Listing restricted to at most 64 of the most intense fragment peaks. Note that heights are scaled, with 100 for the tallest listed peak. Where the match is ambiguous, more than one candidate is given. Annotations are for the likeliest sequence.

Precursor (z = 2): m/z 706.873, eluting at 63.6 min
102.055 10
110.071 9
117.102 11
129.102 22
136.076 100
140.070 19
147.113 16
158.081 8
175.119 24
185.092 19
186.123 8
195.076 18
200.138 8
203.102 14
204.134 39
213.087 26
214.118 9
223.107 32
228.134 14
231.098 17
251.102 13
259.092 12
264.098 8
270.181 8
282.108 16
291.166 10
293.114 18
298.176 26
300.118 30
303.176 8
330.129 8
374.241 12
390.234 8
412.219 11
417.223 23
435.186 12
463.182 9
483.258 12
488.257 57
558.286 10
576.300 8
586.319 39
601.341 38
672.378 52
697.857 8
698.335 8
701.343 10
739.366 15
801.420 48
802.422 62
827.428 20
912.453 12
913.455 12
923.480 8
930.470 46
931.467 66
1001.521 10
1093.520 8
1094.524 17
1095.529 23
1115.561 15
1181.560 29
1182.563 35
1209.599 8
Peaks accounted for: 129.102 [y1-H2O] | 147.113 [y1] | 186.123 [y2-H2O] | 204.134 [y2] | 270.181 [a3] | 298.176 [b3] | 374.241 [y4] | 412.219 [b4] | 483.258 [b5] | 558.286 [y11++] | 586.319 [y6] | 697.857 [precursor-H2O++] | 701.343 [y7] | 827.428 [b8] | 913.455 [y9-NH3] | 1001.521 [y10] | 1093.520 [b11-NH3] | 1115.561 [y11] | 1209.599 [b12]
Peptide call: [Formyl]-GIVNATKDPDAVGK (85%)
Calculated mass: 1411.7307 Da
Intensity explained: 22%
Cleavages seen: 8 of 13
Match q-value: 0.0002
Protein match: NADH dehydrogenase [ubiquinone] 1 alpha subcomplex subunit 9, mitochondrial (Ndufa9, Q9DC69)
Protein's organism: Mus musculus
Observed mass: 1411.731 Da

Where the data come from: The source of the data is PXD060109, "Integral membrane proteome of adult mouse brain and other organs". Species: Mus musculus. Recorded for this sample: genotype: wild type; material: spleen; extract: integral membrane fraction (carbonate-extracted); time: adult. Digested with trypsin.